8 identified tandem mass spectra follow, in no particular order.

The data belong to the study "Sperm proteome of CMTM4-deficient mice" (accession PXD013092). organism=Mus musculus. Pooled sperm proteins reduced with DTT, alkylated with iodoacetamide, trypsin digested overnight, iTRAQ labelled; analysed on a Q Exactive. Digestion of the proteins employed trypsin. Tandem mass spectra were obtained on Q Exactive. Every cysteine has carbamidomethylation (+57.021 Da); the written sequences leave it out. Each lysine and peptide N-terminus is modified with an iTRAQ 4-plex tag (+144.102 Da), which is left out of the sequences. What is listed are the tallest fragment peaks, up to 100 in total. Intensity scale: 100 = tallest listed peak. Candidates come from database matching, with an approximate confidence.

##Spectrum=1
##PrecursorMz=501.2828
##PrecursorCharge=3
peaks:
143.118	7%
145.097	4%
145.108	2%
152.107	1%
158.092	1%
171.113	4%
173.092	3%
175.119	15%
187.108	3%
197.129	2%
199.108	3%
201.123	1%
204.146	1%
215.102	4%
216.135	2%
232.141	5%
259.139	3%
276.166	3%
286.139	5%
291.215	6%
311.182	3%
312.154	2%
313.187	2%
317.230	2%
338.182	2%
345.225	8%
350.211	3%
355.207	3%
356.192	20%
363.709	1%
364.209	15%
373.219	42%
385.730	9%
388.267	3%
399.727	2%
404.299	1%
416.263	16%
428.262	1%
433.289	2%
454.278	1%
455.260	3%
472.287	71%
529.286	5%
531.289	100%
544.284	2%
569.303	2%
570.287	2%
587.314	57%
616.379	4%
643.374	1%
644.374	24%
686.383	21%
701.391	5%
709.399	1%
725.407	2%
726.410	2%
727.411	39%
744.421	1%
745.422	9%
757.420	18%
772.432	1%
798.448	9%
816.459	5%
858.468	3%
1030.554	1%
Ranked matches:
#1 SLADLTAVDVPTR, 0.99
PTMs: only the fixed ones
Share of listed intensity explained: 88%
From protein: NADH dehydrogenase [ubiquinone] iron-sulfur protein 3, mitochondrial (Ndufs3, Q9DCT2)
Observed mass: 1500.827 Da
Fragment annotation:
m/z 143.118: internal AV-CO
m/z 145.097: internal TA-CO
m/z 145.108: intact tag
m/z 158.092: y1-NH3
m/z 171.113: internal AV
m/z 173.092: internal TA
m/z 175.119: y1
m/z 187.108: internal VD-CO
m/z 197.129: internal VP
m/z 199.108: internal PT
m/z 204.146: a1
m/z 215.102: internal VD
m/z 232.141: b1
m/z 259.139: y2-NH3
m/z 276.166: y2
m/z 286.139: internal AVD
m/z 312.154: internal DVP
m/z 317.230: a2
m/z 345.225: b2
m/z 355.207: y3-H2O
m/z 356.192: y3-NH3
m/z 373.219: y3
m/z 388.267: a3
m/z 416.263: b3
m/z 454.278: y4-H2O
m/z 455.260: y4-NH3
m/z 472.287: y4
m/z 531.289: b4
m/z 569.303: y5-H2O
m/z 570.287: y5-NH3
m/z 587.314: y5
m/z 616.379: a5
m/z 644.374: b5
m/z 686.383: y6
m/z 727.411: b6-H2O
m/z 745.422: b6
m/z 757.420: y7
m/z 798.448: b7-H2O
m/z 816.459: b7
m/z 858.468: y8
m/z 1030.554: b9

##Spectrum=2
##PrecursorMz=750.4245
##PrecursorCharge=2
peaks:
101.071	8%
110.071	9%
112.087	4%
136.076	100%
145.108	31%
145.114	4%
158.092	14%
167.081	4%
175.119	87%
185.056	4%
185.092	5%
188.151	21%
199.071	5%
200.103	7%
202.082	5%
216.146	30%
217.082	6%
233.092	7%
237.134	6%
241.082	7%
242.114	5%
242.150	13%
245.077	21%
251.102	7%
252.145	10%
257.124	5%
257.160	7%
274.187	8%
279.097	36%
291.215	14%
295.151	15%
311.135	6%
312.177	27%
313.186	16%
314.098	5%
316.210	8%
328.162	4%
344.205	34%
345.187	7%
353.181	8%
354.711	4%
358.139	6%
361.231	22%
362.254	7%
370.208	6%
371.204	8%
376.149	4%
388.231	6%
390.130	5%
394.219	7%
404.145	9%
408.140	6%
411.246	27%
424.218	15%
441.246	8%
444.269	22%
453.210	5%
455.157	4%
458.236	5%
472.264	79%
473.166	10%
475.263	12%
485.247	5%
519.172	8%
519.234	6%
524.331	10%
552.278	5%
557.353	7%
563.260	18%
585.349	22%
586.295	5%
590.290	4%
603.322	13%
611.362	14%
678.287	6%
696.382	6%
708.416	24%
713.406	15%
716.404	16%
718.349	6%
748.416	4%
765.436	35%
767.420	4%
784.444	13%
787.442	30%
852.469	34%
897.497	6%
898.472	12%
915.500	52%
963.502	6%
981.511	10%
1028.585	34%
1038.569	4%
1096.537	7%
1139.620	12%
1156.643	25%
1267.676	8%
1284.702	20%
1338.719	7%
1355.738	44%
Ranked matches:
#1 AQQIQALQSNVR, 0.99
PTMs: only the fixed ones
Share of listed intensity explained: 51%
From protein: Fibrinogen alpha chain (Fga, E9PV24)
Observed mass: 1498.834 Da
Fragment annotation:
m/z 101.071: immonium Q
m/z 112.087: immonium R-NH3
m/z 145.108: intact tag
m/z 158.092: y1-NH3
m/z 175.119: y1
m/z 188.151: a1
m/z 200.103: internal QA
m/z 202.082: internal SN
m/z 216.146: b1
m/z 242.150: internal QI
m/z 257.124: internal QQ
m/z 257.160: y2-NH3
m/z 274.187: y2
m/z 313.186: internal IQA
m/z 316.210: a2
m/z 344.205: b2
m/z 370.208: internal QQI
m/z 371.204: y3-NH3
m/z 388.231: y3
m/z 441.246: internal QIQA
m/z 444.269: a3
m/z 458.236: y4-NH3
m/z 472.264: b3
m/z 475.263: y4
m/z 557.353: a4
m/z 585.349: b4
m/z 586.295: y5-NH3
m/z 603.322: y5
m/z 696.382: b5-NH3
m/z 713.406: b5
m/z 716.404: y6
m/z 767.420: b6-NH3
m/z 784.444: b6
m/z 787.442: y7
m/z 897.497: y8-H2O
m/z 898.472: y8-NH3
m/z 915.500: y8
m/z 1028.585: y9
m/z 1139.620: y10-NH3
m/z 1156.643: y10
m/z 1267.676: y11-NH3
m/z 1284.702: y11

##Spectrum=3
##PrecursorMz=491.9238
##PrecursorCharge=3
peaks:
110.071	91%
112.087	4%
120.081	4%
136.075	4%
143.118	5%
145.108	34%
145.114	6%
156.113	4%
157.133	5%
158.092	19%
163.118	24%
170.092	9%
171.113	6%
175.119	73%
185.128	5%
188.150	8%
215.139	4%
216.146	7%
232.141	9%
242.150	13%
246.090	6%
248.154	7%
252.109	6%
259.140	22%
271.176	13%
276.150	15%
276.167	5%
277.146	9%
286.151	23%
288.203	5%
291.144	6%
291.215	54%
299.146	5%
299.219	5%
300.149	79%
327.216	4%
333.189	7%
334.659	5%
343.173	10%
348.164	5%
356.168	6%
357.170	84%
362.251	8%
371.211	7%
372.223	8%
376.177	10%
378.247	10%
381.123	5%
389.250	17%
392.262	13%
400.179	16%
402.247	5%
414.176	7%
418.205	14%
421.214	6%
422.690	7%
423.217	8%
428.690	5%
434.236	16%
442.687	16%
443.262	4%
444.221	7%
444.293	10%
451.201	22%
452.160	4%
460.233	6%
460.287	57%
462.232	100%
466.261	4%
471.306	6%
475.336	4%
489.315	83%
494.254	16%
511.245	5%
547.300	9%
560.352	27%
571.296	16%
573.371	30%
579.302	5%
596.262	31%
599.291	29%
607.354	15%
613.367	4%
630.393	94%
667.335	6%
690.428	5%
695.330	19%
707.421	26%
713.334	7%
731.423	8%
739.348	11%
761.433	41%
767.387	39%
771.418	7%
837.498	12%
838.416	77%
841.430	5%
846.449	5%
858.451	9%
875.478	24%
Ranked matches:
#1 STEHNMGLALTR, 0.99
PTMs: only the fixed ones
Share of listed intensity explained: 56%
From protein: Alpha-1,6-mannosyl-glycoprotein 2-beta-N-acetylglucosaminyltransferase (Mgat2, Q921V5)
Observed mass: 1472.750 Da
Fragment annotation:
m/z 110.071: immonium H
m/z 112.087: immonium R-NH3
m/z 143.118: internal GL-CO
m/z 145.108: intact tag
m/z 157.133: internal LA-CO
m/z 158.092: y1-NH3
m/z 171.113: internal GL
m/z 175.119: y1
m/z 185.128: internal LA
m/z 215.139: internal LT
m/z 232.141: b1
m/z 242.150: internal GLA
m/z 246.090: internal NM
m/z 252.109: internal HN
m/z 259.140: y2-NH3
m/z 276.167: y2
m/z 291.144: b4-H2O(2+)
m/z 300.149: b4(2+)
m/z 333.189: b2
m/z 348.164: b5-H2O(2+)
m/z 357.170: b5(2+)
m/z 372.223: y3-NH3
m/z 389.250: y3
m/z 414.176: b6-NH3(2+)
m/z 422.690: b6(2+)
m/z 434.236: a3
m/z 442.687: b7-NH3(2+)
m/z 443.262: y4-NH3
m/z 444.221: b3-H2O
m/z 451.201: b7(2+)
m/z 460.287: y4
m/z 462.232: b3
m/z 571.296: y10(2+)
m/z 573.371: y5
m/z 599.291: b4
m/z 613.367: y6-NH3
m/z 630.393: y6
m/z 713.334: b5
m/z 761.433: y7
m/z 858.451: y8-NH3
m/z 875.478: y8

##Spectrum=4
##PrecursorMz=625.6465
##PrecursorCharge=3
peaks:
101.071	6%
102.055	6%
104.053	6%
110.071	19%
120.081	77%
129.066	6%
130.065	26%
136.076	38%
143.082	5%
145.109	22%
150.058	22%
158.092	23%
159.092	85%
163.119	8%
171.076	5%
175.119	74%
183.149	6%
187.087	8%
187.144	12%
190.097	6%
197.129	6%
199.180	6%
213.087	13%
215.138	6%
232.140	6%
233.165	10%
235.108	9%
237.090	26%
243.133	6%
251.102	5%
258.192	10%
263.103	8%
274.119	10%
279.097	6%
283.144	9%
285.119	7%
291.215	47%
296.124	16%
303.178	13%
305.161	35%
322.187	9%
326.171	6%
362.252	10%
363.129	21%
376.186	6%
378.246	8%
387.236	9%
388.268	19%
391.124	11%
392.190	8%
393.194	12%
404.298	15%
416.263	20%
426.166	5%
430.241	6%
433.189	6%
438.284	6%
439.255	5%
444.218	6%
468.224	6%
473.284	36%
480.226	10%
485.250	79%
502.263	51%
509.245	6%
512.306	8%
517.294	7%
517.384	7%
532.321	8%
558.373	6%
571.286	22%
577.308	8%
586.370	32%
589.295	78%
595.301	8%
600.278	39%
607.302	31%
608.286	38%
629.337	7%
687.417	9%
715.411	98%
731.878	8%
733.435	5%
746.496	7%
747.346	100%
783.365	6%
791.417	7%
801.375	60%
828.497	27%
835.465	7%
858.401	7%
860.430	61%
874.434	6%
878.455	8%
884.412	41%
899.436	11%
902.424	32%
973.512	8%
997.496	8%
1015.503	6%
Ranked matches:
#1 LEDSPDTLLFDYFR, 0.99
PTMs: only the fixed ones
Share of listed intensity explained: 52%
From protein: Serine/threonine/tyrosine interacting-like 1 (Styxl1, Q9DAR2)
Observed mass: 1873.918 Da
Fragment annotation:
m/z 102.055: immonium E
m/z 120.081: immonium F
m/z 136.076: immonium Y
m/z 145.109: intact tag
m/z 158.092: y1-NH3
m/z 175.119: y1
m/z 187.144: internal TL-CO
m/z 197.129: internal TL-H2O
m/z 213.087: internal PD
m/z 215.138: internal TL
m/z 235.108: internal FD-CO
m/z 251.102: internal DY-CO
m/z 258.192: b1
m/z 263.103: internal FD
m/z 279.097: internal DY
m/z 305.161: y2-NH3
m/z 322.187: y2
m/z 376.186: internal LFD
m/z 387.236: b2
m/z 426.166: internal FDY
m/z 468.224: y3-NH3
m/z 485.250: y3
m/z 502.263: b3
m/z 571.286: b4-H2O
m/z 589.295: b4
m/z 595.301: y9(2+)
m/z 600.278: y4
m/z 747.346: y5
m/z 783.365: b6-H2O
m/z 801.375: b6
m/z 860.430: y6
m/z 884.412: b7-H2O
m/z 902.424: b7
m/z 973.512: y7
m/z 997.496: b8-H2O
m/z 1015.503: b8

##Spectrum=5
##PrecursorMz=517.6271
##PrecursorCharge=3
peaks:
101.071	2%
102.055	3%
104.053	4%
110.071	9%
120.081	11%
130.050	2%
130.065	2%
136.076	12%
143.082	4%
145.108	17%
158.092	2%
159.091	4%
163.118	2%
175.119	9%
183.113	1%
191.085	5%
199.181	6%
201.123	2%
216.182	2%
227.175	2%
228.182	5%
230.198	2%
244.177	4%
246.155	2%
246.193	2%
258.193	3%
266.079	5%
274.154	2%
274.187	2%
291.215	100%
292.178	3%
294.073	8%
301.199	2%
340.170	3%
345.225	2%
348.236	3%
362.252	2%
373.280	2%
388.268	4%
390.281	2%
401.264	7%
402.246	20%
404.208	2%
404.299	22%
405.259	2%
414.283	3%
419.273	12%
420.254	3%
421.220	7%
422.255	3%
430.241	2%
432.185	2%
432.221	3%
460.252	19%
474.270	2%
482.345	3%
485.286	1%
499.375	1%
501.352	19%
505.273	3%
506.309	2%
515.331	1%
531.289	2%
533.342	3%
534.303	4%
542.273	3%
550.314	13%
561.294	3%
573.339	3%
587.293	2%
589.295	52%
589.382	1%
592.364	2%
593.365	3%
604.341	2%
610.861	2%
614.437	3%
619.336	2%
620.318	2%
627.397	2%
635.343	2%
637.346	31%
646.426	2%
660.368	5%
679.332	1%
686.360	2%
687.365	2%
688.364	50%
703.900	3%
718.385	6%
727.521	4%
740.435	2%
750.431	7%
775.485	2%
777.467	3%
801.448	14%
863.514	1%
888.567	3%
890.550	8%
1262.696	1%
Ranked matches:
#1 VTDEVLISMQK, 0.99
PTMs: only the fixed ones
Share of listed intensity explained: 59%
From protein: Ciliary-associated calcium-binding coiled-coil protein 1 (Cabcoco1, Q8CDT7)
Observed mass: 1549.859 Da
Fragment annotation:
m/z 101.071: immonium Q
m/z 102.055: immonium E
m/z 104.053: immonium M
m/z 145.108: intact tag
m/z 183.113: internal IS-H2O
m/z 199.181: internal LI-CO
m/z 201.123: internal IS
m/z 216.182: a1
m/z 227.175: internal LI
m/z 244.177: b1
m/z 274.187: y1-NH3
m/z 291.215: y1
m/z 345.225: b2
m/z 401.264: y2-H2O
m/z 402.246: y2-NH3
m/z 419.273: y2
m/z 460.252: b3
m/z 550.314: y3
m/z 589.295: b4
m/z 619.336: y4-H2O
m/z 620.318: y4-NH3
m/z 637.346: y4
m/z 660.368: a5
m/z 688.364: b5
m/z 750.431: y5
m/z 801.448: b6
m/z 863.514: y6

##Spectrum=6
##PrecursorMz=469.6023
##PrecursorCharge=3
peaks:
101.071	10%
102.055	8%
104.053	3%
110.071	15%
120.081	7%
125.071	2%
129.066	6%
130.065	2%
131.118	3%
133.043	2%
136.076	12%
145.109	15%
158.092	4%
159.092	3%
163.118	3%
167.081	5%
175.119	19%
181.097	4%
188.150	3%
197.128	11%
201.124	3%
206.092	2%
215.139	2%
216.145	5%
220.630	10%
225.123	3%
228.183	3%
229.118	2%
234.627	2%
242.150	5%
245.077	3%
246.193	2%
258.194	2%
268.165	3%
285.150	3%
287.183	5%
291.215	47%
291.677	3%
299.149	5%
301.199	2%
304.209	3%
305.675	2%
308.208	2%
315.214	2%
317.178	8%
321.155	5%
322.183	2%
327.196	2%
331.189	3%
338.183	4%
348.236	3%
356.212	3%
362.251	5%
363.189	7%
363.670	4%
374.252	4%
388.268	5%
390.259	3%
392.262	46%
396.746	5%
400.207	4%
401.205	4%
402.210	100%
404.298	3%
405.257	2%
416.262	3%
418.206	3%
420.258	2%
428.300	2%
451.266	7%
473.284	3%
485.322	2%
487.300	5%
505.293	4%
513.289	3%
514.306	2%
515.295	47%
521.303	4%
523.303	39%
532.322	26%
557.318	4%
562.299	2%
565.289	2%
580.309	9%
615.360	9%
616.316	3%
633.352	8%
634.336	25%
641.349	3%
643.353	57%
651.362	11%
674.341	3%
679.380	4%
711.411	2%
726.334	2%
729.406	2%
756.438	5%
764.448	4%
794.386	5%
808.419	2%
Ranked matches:
#1 AADLQIQMTK, 0.99
PTMs: only the fixed ones
Share of listed intensity explained: 59%
Observed mass: 1405.785 Da
Fragment annotation:
m/z 101.071: immonium Q
m/z 104.053: immonium M
m/z 145.109: intact tag
m/z 188.150: a1
m/z 201.124: internal DL-CO
m/z 216.145: b1
m/z 229.118: internal DL
m/z 242.150: internal LQ
m/z 287.183: b2
m/z 291.215: y1
m/z 317.178: y4-H2O(2+)
m/z 374.252: y2-H2O
m/z 392.262: y2
m/z 402.210: b3
m/z 487.300: a4
m/z 505.293: y3-H2O
m/z 515.295: b4
m/z 523.303: y3
m/z 615.360: a5
m/z 633.352: y4-H2O
m/z 634.336: y4-NH3
m/z 643.353: b5
m/z 651.362: y4
m/z 756.438: b6
m/z 764.448: y5

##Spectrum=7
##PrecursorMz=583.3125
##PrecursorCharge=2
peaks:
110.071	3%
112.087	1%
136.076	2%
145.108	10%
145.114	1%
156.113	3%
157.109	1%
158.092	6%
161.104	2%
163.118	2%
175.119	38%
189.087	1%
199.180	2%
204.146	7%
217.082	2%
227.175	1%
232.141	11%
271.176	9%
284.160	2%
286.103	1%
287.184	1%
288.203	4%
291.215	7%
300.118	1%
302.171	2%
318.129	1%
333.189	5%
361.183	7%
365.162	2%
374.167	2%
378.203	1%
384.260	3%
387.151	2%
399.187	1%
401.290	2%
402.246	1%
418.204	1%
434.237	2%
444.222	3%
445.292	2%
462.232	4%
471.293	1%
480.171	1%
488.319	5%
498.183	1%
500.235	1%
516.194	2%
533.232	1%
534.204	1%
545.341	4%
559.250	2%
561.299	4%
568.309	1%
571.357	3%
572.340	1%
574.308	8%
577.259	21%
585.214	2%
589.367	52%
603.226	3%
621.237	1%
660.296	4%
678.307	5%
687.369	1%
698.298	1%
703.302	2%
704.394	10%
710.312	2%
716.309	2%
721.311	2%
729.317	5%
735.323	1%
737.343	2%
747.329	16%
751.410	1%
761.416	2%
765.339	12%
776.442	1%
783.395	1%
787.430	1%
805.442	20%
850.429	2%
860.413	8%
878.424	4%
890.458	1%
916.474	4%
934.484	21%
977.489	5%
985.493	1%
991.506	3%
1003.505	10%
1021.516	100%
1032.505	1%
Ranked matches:
#1 SETDTSLIR, 0.99
PTMs: only the fixed ones
Share of listed intensity explained: 63%
From protein: T-complex protein 1 subunit zeta (Cct6a, P80317)
Observed mass: 1164.610 Da
Fragment annotation:
m/z 112.087: immonium R-NH3
m/z 145.108: intact tag
m/z 157.109: y1-H2O
m/z 158.092: y1-NH3
m/z 175.119: y1
m/z 189.087: internal TS
m/z 199.180: internal LI-CO
m/z 204.146: a1
m/z 217.082: internal TD
m/z 227.175: internal LI
m/z 232.141: b1
m/z 271.176: y2-NH3
m/z 284.160: internal TSL-H2O
m/z 288.203: y2
m/z 300.118: internal TDT-H2O
m/z 302.171: internal TSL
m/z 318.129: internal TDT
m/z 333.189: a2
m/z 361.183: b2
m/z 384.260: y3-NH3
m/z 401.290: y3
m/z 434.237: a3
m/z 444.222: b3-H2O
m/z 462.232: b3
m/z 471.293: y4-NH3
m/z 488.319: y4
m/z 559.250: b4-H2O
m/z 571.357: y5-H2O
m/z 572.340: y5-NH3
m/z 574.308: precursor-H2O(2+)
m/z 577.259: b4
m/z 589.367: y5
m/z 660.296: b5-H2O
m/z 678.307: b5
m/z 687.369: y6-NH3
m/z 704.394: y6
m/z 737.343: a6
m/z 747.329: b6-H2O
m/z 765.339: b6
m/z 787.430: y7-H2O
m/z 805.442: y7
m/z 850.429: a7
m/z 860.413: b7-H2O
m/z 878.424: b7
m/z 916.474: y8-H2O
m/z 934.484: y8
m/z 991.506: b8

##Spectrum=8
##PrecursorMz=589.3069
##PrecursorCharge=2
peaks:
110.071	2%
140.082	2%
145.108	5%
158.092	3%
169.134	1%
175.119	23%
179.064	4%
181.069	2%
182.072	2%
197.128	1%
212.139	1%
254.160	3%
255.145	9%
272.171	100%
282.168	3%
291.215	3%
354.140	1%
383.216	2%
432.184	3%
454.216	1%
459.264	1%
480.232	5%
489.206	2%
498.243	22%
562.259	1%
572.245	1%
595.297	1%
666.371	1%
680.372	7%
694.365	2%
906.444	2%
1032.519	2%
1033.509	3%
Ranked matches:
#1 HTDPVPDPR, 0.99
PTMs: only the fixed ones
Share of listed intensity explained: 87%
Observed mass: 1176.599 Da
Fragment annotation:
m/z 110.071: immonium H
m/z 145.108: intact tag
m/z 158.092: y1-NH3
m/z 169.134: internal PV-CO
m/z 175.119: y1
m/z 197.128: internal PV
m/z 254.160: y2-H2O
m/z 255.145: y2-NH3
m/z 272.171: y2
m/z 282.168: b1
m/z 383.216: b2
m/z 480.232: b3-H2O
m/z 498.243: b3
m/z 595.297: b4
m/z 666.371: a5
m/z 680.372: y6
m/z 694.365: b5
m/z 906.444: b7